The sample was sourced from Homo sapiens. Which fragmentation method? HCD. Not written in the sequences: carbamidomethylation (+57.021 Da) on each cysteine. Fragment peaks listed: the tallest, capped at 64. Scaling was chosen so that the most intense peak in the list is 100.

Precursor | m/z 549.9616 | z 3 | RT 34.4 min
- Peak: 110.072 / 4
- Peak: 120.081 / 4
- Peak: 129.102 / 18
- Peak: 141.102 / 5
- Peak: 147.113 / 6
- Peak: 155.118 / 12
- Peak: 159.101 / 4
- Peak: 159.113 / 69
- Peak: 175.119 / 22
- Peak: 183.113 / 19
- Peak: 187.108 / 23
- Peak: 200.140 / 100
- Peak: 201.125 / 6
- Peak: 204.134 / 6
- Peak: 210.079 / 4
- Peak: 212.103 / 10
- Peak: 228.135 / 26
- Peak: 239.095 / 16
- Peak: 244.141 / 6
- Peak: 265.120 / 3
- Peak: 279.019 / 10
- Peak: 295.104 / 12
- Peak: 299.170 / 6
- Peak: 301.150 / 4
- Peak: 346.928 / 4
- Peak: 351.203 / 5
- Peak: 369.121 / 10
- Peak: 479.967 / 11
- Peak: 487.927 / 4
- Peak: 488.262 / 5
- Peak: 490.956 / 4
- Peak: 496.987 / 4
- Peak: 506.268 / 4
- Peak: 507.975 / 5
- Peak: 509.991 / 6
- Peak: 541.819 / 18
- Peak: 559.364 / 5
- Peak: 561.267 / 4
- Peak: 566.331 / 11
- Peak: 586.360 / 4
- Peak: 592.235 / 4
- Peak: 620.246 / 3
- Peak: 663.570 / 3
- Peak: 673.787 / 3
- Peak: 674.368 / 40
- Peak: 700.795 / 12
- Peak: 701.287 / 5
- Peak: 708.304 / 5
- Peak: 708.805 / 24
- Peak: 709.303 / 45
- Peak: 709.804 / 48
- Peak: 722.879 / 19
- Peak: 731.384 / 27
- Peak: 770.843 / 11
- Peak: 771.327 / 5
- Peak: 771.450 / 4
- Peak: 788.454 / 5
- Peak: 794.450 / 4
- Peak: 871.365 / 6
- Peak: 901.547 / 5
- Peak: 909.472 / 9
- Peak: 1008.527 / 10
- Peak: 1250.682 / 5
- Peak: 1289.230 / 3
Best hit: SVNPNKVDDLSKFGK
Confidence: very high, 99%
Modifications: none; Matched intensity: 33%; Bonds covered: 10 of 14; Species: Homo sapiens; Neutral mass: 1646.863 Da; Order taken from the database: S1-V2, N5-K6, D9-L10, S11-K12
Matched peaks:
- Imm-F, 120.081
- y1-H2O, 129.102
- y1, 147.113
- a2, 159.113
- b2, 187.108
- y2, 204.134
- b3, 301.150
- y3, 351.203
- y13³⁺, 487.927
- y13³⁺+i, 488.262
- y5, 566.331
- y12²⁺, 674.368
- b13²⁺, 722.879
- y13²⁺, 731.384
- y7, 794.450
- y8, 909.472
- y9, 1008.527
- y11, 1250.682